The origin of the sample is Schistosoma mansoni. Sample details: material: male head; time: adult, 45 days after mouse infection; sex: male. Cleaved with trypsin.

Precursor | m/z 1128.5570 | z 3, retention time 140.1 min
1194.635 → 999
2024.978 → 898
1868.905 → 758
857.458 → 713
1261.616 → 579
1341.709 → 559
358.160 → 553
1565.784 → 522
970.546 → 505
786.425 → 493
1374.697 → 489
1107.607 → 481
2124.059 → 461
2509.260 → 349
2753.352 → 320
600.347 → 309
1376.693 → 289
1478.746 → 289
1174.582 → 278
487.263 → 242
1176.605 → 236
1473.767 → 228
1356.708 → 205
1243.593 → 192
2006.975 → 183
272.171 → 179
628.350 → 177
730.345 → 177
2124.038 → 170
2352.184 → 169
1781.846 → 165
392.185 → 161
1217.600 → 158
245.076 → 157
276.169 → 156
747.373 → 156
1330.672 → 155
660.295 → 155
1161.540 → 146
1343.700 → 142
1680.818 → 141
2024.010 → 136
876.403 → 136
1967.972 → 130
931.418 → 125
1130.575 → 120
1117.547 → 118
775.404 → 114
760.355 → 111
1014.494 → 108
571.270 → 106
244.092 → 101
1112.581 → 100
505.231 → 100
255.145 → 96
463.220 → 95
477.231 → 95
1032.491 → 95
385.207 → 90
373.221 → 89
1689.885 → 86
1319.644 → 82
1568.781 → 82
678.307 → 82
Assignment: IDEFKNEGVEVVGVSTDSHFSHLAWINTPR - very strong
PTMs: none; Formula: C151H227N41O48; Precursor error: -2.7 ppm; Explained intensity: 69%; Backbone bonds with an ion: 24 of 29; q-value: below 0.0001; Stretches of unproven order: I1-E3, K5-N6, G8-V9, P29-R30
Fragment annotation: 272.171 = y2, 373.221 = y3, 487.263 = y4, 600.347 = y5, 786.425 = y6, 857.458 = y7, 970.546 = y8, 1107.607 = y9, 1194.635 = y10, 1341.709 = y11, 1478.746 = y12, 1565.784 = y13, 1680.818 = y14, 1781.846 = y15, 1868.905 = y16, 1967.972 = y17, 2024.978 = y18, 2124.059 = y19, 2352.184 = y21, 1176.605 = y21++, 358.160 = b3, 505.231 = b4, 747.373 = b6, 876.403 = b7, 1032.491 = b9, 1161.540 = b10, 255.145 = y2-NH3, 385.207 = y6-NH3++, 2006.975 = y18-H2O, 1217.600 = y22-NH3++, 730.345 = b6-NH3, 1014.494 = b9-H2O, 1243.593 = b11-NH3, 477.231 = a4, 244.092 = int. NE, 245.076 = int. DE, 276.169 = int. FK